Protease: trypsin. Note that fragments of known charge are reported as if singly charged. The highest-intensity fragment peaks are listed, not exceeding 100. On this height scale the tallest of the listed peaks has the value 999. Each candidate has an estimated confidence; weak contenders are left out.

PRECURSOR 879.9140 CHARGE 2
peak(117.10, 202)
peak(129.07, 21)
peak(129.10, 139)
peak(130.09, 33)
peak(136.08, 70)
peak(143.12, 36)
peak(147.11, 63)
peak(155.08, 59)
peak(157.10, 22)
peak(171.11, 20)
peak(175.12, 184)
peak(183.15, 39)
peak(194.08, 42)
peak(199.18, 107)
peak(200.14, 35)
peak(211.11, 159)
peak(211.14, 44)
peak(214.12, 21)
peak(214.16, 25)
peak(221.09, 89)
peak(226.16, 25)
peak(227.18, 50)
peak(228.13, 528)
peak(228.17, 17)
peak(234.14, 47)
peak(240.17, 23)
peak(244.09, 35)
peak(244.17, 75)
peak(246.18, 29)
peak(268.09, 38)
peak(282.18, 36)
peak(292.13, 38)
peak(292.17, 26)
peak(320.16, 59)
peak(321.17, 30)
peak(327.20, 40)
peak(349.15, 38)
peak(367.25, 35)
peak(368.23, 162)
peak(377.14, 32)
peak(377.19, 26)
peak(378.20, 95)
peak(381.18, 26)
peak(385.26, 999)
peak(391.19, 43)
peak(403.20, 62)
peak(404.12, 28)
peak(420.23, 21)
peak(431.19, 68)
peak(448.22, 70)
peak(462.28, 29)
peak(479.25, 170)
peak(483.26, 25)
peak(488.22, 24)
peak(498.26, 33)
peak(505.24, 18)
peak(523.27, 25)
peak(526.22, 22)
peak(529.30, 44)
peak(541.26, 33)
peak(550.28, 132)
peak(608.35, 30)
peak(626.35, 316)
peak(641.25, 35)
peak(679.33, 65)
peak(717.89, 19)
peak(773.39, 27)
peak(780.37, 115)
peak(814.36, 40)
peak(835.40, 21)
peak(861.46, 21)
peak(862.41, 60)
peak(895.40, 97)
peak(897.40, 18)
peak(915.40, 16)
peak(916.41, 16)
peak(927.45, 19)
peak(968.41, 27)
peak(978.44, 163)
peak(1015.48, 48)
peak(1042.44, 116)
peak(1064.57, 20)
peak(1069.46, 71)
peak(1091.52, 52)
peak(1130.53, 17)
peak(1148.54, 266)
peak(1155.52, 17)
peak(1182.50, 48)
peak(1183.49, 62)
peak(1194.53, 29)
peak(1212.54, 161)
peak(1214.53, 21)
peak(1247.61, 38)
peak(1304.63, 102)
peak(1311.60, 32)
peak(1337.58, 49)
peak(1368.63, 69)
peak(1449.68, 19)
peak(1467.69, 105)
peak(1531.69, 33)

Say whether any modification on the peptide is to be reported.
Yes: oxidation on M8.

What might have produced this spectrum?
VQYGVGIM[Oxidation]DTEATGSSK, high, 99%

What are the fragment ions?
147.11 y1
234.14 y2
321.17 y3
378.20 y4
479.25 y5
550.28 y6
679.33 y7
780.37 y8
895.40 y9
1042.44 y10
1155.52 y11
1212.54 y12
1311.60 y13
1368.63 y14
1531.69 y15
228.13 b2
391.19 b3
448.22 b4
129.10 y1-H2O
130.09 y1-NH3
978.44 y10-CH4SO
1091.52 y11-CH4SO
1148.54 y12-CH4SO
1194.53 y12-H2O
1247.61 y13-CH4SO
1304.63 y14-CH4SO
1467.69 y15-CH4SO
211.11 b2-NH3
431.19 b4-NH3
200.14 a2
420.23 a4
214.12 int(GVG)
320.16 int(YGV)
327.20 int(GVGI)
349.15 int(QYG)
136.08 Y immonium

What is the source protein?
Purple acid phosphatase (SFRICE_000475, A0A2H1V5D2, Spodoptera frugiperda), residues 483 to 499 (shared; other genes: 2).

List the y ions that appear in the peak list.
y1, y2, y3, y4, y5, y6, y7, y8, y9, y10, y11, y12, y13, y14 and y15.

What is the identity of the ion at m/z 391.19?
The m/z 391.19 peak is b3, meaning the first 3 residues (VQY), charge 1+.